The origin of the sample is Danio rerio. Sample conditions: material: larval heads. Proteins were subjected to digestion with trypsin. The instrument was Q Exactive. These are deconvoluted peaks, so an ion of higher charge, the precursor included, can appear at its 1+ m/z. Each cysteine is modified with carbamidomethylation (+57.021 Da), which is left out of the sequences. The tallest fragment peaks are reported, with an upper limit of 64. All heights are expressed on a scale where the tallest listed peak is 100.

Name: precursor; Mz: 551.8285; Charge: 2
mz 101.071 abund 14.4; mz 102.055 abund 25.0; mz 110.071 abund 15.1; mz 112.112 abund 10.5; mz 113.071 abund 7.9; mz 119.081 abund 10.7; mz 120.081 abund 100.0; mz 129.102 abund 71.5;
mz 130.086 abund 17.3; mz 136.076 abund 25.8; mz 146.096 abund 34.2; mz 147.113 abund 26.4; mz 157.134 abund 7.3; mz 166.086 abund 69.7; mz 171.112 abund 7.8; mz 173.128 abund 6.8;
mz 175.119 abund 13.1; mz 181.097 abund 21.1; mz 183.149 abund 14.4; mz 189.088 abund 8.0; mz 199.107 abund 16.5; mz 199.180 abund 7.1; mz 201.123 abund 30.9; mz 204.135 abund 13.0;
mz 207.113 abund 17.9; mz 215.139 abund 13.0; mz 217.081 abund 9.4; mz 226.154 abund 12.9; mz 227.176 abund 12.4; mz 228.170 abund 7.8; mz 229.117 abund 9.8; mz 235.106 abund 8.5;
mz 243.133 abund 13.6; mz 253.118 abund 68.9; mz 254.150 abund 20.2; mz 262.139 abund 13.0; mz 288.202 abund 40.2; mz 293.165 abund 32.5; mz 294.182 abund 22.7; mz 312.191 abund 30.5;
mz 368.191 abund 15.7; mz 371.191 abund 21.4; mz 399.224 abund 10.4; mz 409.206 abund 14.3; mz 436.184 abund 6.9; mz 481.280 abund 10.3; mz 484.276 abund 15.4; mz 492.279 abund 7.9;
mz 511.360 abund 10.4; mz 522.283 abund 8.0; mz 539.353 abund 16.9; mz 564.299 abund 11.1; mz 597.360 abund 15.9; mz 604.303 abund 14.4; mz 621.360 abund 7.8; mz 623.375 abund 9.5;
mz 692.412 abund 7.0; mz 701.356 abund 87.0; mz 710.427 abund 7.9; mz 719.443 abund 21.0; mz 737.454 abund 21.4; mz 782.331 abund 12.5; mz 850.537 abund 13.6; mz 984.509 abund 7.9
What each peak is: 120.081 = immonium F; 166.086 = y1; 228.170 = b2; 235.106 = y2-H2O; 253.118 = y2; 294.182 = internal-PTL-H2O; 312.191 = internal-PTL; 399.224 = internal-PTIS; 511.360 = a5; 539.353 = b5; 564.299 = y5; 623.375 = internal-PTLPTI; 719.443 = b7-H2O; 737.454 = b7; 850.537 = b8
Assignment: KVPTLPTISF [firm, 99%]
Error: -0.9 ppm | Bonds covered: 5 of 9 | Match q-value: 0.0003 | From protein: Cathepsin D (ctsd, Q8AWD9) | Residues: 317-326 | Protein's organism: Danio rerio | Measured neutral mass: 1101.642 Da